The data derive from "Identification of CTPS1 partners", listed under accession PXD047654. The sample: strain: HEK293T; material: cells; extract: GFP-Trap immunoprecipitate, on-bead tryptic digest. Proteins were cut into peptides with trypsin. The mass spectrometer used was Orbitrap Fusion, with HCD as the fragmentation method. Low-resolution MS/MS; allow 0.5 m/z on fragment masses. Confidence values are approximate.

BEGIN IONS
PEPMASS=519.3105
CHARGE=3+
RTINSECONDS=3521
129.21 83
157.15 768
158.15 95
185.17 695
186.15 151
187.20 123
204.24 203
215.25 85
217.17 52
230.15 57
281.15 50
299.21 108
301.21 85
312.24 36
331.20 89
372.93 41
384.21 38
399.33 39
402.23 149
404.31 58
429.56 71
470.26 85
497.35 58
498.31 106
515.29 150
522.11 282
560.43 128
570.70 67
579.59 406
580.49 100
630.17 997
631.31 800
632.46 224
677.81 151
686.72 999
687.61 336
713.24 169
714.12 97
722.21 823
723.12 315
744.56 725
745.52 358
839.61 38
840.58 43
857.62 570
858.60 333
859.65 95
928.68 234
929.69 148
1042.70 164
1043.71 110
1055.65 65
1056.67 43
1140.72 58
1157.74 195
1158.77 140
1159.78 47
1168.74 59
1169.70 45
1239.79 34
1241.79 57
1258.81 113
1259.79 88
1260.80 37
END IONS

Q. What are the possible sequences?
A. {"IALTDNALIARSLGK": "almost certain, 99%"}

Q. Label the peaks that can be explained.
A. 129.21 (y1-H2O) | 157.15 (a2) | 185.17 (b2) | 204.24 (y2) | 299.21 (y3-H2O) | 372.93 (y7++) | 399.33 (b4) | 404.31 (y4) | 429.56 (y8++) | 497.35 (b5-NH3) | 522.11 (y10++) | 560.43 (y5) | 579.59 (y11++) | 630.17 (y12++) | 686.72 (y13++) | 722.21 (y14++) | 744.56 (y7) | 745.52 (y7 iso1) | 839.61 (y8-H2O) | 840.58 (y8-NH3) | 857.62 (y8) | 858.60 (y8 iso1) | 928.68 (y9) | 929.69 (y9 iso1) | 1042.70 (y10) | 1043.71 (y10 iso1) | 1140.72 (y11-NH3) | 1157.74 (y11) | 1158.77 (y11 iso1) | 1239.79 (b12) | 1241.79 (y12-NH3) | 1258.81 (y12) | 1259.79 (y12 iso1)

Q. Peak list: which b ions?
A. b2, b4 and b12.

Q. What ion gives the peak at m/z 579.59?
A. Identity of m/z 579.59: y11++ - the last 11 residues (DNALIARSLGK), charge 2+.